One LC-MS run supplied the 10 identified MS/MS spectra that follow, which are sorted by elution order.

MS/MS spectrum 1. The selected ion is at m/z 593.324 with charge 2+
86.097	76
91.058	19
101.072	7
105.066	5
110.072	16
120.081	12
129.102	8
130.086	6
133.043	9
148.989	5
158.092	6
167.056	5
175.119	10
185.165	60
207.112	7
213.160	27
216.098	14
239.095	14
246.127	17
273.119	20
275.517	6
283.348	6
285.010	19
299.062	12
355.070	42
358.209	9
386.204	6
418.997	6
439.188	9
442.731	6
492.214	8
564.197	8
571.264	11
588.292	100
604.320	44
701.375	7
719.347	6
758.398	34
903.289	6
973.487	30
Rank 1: IVSQGIPMNAR - 0.99
Formula: C50H88N16O15S | Explained intensity: 57% | Residues the ladder does not order: I1-V2, S3-Q4, P7-A10
Fragment annotation:
* 175.119 = y1
* 588.292 = y5
* 701.375 = y6
* 758.398 = y7
* 973.487 = y9
* 213.160 = b2
* 158.092 = y1-NH3
* 571.264 = y5-NH3
* 185.165 = a2
* 216.098 = internal SQ
* 273.119 = internal SQG
* 386.204 = internal SQGI
* 86.097 = L/I immonium
* 101.072 = Q immonium

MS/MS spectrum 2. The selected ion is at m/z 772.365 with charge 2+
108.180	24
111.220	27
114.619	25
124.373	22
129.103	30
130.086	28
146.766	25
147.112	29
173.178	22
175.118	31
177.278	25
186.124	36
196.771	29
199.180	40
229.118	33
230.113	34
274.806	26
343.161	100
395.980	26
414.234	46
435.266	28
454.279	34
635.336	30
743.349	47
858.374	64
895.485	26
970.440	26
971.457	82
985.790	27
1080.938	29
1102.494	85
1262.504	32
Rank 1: LDNVMLDC[Carbamidomethyl]EGHIK - 0.99
Formula: C64H106N18O22S2 | Explained intensity: 45% | Residues the ladder does not order: L1-D2, C8-E9, G10-I12
Fragment annotation:
* 147.112 = y1
* 454.279 = y4
* 743.349 = y6
* 858.374 = y7
* 971.457 = y8
* 1102.494 = y9
* 229.118 = b2
* 343.161 = b3
* 129.103 = y1-H2O
* 130.086 = y1-NH3

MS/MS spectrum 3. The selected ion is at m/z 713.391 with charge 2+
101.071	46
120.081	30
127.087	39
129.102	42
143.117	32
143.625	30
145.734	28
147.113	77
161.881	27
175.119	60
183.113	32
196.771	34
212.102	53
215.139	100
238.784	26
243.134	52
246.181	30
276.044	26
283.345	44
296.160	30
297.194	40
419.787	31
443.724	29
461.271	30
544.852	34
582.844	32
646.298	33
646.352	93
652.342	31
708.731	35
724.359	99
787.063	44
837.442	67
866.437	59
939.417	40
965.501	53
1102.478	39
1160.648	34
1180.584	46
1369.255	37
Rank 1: [Gln->pyro-Glu]-QREVVELQSQVK - 0.90
Formula: C61H104N18O21 | Explained intensity: 28% | Residues the ladder does not order: Q1-E6, S9-Q10
Fragment annotation:
* 147.113 = y1
* 246.181 = y2
* 461.271 = y4
* 724.359 = b6
* 837.442 = b7
* 965.501 = b8
* 1180.584 = b10
* 129.102 = y1-H2O
* 101.071 = Q immonium

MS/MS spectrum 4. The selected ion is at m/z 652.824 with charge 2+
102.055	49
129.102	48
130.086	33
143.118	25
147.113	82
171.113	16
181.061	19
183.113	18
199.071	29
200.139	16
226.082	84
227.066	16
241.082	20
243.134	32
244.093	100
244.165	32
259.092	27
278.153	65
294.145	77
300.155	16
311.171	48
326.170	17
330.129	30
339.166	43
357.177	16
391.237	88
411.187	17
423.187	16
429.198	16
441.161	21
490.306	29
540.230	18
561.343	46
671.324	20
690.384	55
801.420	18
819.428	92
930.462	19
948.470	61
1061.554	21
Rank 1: ENLEEEAVLMK - 0.99
Formula: C55H93N13O21S | Explained intensity: 77% | Protein: NADH dehydrogenase [ubiquinone] 1 alpha subcomplex subunit 13 (ndufa13, A0A8P4K6F6) | Protein positions: 89-99 | Residues the ladder does not order: E1-N2
Fragment annotation:
* 147.113 = y1
* 278.153 = y2
* 391.237 = y3
* 490.306 = y4
* 561.343 = y5
* 690.384 = y6
* 819.428 = y7
* 948.470 = y8
* 1061.554 = y9
* 244.093 = b2
* 357.177 = b3
* 129.102 = y1-H2O
* 130.086 = y1-NH3
* 801.420 = y7-H2O
* 930.462 = y8-H2O
* 226.082 = b2-H2O
* 227.066 = b2-NH3
* 339.166 = b3-H2O
* 102.055 = a1
* 143.118 = internal AV-CO
* 171.113 = internal AV
* 241.082 = internal EE-H2O
* 243.134 = internal LE
* 259.092 = internal EE
* 300.155 = internal EAV
* 330.129 = internal EEA
* 429.198 = internal EEAV

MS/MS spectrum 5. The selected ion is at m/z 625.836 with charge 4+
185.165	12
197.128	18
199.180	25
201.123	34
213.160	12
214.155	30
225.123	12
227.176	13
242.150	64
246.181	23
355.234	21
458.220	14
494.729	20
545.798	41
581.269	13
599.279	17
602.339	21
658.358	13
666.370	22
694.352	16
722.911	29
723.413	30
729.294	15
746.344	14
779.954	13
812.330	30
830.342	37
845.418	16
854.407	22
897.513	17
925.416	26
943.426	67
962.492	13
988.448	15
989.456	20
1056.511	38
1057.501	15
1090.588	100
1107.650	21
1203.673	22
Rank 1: AQNHYDTLIIQLPAYREEVVK - 0.90
Formula: C113H178N30O34 | Explained intensity: 67% | Protein: Desmoplakin a (LOC127373778, A0A8C4HWH1) | Protein positions: 617-637 | Residues the ladder does not order: A1-D6, P13-V19, V20-K21
Fragment annotation:
* 246.181 = y2
* 1090.588 = y9
* 545.798 = y9++
* 1203.673 = y10
* 602.339 = y10++
* 666.370 = y11++
* 722.911 = y12++
* 729.294 = b6
* 830.342 = b7
* 943.426 = b8
* 1056.511 = b9
* 812.330 = b7-H2O
* 925.416 = b8-H2O
* 199.180 = internal LI-CO
* 214.155 = internal IQ-CO
* 227.176 = internal LI
* 242.150 = internal IQ
* 355.234 = internal IIQ
* 746.344 = internal PAYREE
* 723.413 = y12++ 13C

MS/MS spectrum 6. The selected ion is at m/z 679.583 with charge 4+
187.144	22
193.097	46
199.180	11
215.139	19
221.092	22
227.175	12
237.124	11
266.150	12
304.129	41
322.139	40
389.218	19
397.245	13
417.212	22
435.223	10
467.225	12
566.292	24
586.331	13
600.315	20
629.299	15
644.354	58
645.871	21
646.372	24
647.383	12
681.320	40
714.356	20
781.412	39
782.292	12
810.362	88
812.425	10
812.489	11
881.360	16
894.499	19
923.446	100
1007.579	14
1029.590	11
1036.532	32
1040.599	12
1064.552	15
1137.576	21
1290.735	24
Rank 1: YTGHC[Carbamidomethyl]YVC[Carbamidomethyl]SPSLPSVLLHPQLMR - 0.90
Formula: C120H187N33O33S3 | Explained intensity: 35% | Protein: Bifunctional coenzyme A synthase (COASY, E6ZHF6) | Protein positions: 144-166 | Residues the ladder does not order: Y1-G3, H4-Y6, C8-L12, P13-V15, P19-R23
Fragment annotation:
* 644.354 = y5
* 781.412 = y6
* 894.499 = y7
* 1007.579 = y8
* 1290.735 = y11
* 645.871 = y11++
* 322.139 = b3
* 782.292 = b6
* 881.360 = b7
* 304.129 = b3-H2O
* 237.124 = a2
* 397.245 = internal LPSV
* 647.383 = internal PSVLLH
* 646.372 = y11++ 13C

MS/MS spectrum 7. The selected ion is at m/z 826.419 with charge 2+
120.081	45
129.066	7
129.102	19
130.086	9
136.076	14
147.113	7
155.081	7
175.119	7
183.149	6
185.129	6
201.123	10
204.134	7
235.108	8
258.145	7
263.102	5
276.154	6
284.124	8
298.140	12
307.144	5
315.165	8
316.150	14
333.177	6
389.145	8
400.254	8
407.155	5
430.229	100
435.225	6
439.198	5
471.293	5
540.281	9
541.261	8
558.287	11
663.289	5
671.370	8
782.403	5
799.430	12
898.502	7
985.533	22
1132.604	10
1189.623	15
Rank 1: LSDFGFSVQLQPGEK - 0.99
Formula: C75H114N18O24 | Explained intensity: 82% | Protein: phosphorylase kinase (phkg2, A0A8C4DN74) | Protein positions: 169-183 | Residues the ladder does not order: L1-S2
Fragment annotation:
* 147.113 = y1
* 276.154 = y2
* 333.177 = y3
* 430.229 = y4
* 558.287 = y5
* 671.370 = y6
* 799.430 = y7
* 898.502 = y8
* 985.533 = y9
* 1132.604 = y10
* 1189.623 = y11
* 201.123 = b2
* 316.150 = b3
* 129.102 = y1-H2O
* 130.086 = y1-NH3
* 258.145 = y2-H2O
* 315.165 = y3-H2O
* 540.281 = y5-H2O
* 541.261 = y5-NH3
* 782.403 = y7-NH3
* 298.140 = b3-H2O
* 155.081 = internal PG
* 235.108 = internal FS
* 263.102 = internal DF
* 284.124 = internal PGE
* 407.155 = internal SDFG
* 439.198 = internal FGFS
* 120.081 = F immonium

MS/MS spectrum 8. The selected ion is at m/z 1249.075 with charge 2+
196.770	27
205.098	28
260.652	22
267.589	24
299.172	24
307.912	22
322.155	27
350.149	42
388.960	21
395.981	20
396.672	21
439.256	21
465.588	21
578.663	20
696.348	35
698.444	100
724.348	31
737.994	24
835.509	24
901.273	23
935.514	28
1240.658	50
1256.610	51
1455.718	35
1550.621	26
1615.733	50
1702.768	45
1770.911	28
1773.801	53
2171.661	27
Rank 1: WYFGGLASC[Carbamidomethyl]GAAC[Carbamidomethyl]C[Carbamidomethyl]THPLDLIK - 0.90
Formula: C111H165N29O31S3 | Explained intensity: 58% | Protein: Mitochondrial dicarboxylate carrier (slc25a10b, A0A8P4GS38) | Protein positions: 9-30 | Residues the ladder does not order: W1-Y2, F3-L6, G10-A12, C13-T15, P17-K22
Fragment annotation:
* 698.444 = y6
* 835.509 = y7
* 1256.610 = y10
* 1455.718 = y13
* 1615.733 = y14
* 1702.768 = y15
* 1773.801 = y16
* 350.149 = b2
* 724.348 = b6
* 322.155 = a2
* 696.348 = a6
* 205.098 = internal FG
* 299.172 = internal GGLA
* 439.256 = internal PLDL

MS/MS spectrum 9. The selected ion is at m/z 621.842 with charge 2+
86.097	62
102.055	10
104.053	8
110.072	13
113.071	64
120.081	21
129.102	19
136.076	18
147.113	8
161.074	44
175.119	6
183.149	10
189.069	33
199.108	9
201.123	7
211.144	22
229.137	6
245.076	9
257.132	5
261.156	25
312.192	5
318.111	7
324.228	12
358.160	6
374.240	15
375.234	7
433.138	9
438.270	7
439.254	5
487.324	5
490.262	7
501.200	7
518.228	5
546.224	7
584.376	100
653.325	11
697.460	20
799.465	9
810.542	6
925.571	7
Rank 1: GMEDLIPLINK - 0.99
Formula: C55H95N13O17S | Explained intensity: 70% | Residues the ladder does not order: G1-M2
Fragment annotation:
* 147.113 = y1
* 261.156 = y2
* 374.240 = y3
* 487.324 = y4
* 584.376 = y5
* 697.460 = y6
* 810.542 = y7
* 925.571 = y8
* 189.069 = b2
* 318.111 = b3
* 433.138 = b4
* 546.224 = b5
* 129.102 = y1-H2O
* 161.074 = a2
* 518.228 = a5
* 183.149 = internal IP-CO
* 211.144 = internal IP
* 245.076 = internal ED
* 324.228 = internal LIP
* 358.160 = internal EDL
* 438.270 = internal PLIN
* 439.254 = internal DLIP
* 86.097 = L/I immonium
* 102.055 = E immonium
* 104.053 = M immonium

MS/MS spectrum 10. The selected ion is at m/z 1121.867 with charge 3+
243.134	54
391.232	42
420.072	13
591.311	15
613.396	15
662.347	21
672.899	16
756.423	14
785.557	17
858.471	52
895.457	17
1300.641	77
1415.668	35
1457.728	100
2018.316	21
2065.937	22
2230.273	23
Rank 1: IEVEEALAHPYLEQYYDPTDEPVAEAPFK - 0.90
Formula: C155H223N33O51 | Explained intensity: 54% | Protein: Mitogen-activated protein kinase (mapk1, A0A8C4IJE7) | Protein positions: 330-358 | Residues the ladder does not order: I1-E2, V3-Y16, P18-E21, P22-V23, E25-A26, P27-K29
Fragment annotation:
* 391.232 = y3
* 591.311 = y5
* 662.347 = y6
* 858.471 = y8
* 1300.641 = y12
* 1415.668 = y13
* 243.134 = b2

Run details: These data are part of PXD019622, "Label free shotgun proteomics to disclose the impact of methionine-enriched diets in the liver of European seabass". Sampled organism(s): Dicentrarchus labrax. Recorded for this sample: material: liver; time: 85 days of feeding. Proteolysis: trypsin. Run on Q Exactive.